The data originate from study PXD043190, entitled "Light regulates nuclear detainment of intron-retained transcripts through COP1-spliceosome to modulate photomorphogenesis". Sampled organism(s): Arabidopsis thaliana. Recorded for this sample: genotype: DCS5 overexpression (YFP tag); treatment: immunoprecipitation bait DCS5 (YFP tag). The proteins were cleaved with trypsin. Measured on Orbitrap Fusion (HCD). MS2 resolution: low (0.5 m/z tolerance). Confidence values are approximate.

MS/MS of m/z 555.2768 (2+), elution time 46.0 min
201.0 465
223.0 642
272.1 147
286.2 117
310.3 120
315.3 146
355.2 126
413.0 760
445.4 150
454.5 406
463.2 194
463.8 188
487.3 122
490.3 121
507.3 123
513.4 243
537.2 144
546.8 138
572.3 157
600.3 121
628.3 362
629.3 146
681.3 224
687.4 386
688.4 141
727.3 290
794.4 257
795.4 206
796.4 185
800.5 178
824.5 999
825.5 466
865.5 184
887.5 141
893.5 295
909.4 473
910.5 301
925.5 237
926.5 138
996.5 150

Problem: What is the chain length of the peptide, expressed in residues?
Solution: It contains 10 residues.

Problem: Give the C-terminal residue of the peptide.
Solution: Phenylalanine, symbol F.

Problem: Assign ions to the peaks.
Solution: [(223.0, "y2 +GF"), (310.3, "y3 +S"), (909.4, "y8"), (201.0, "b2 +SL"), (315.3, "b3 +N"), (572.3, "b5 +KE"), (687.4, "b6 +D"), (800.5, "b7 +L"), (887.5, "b8 +S"), (688.4, "b6 isotope"), (910.5, "y8 isotope")]

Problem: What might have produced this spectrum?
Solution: SLNKEDLSGF [0.99]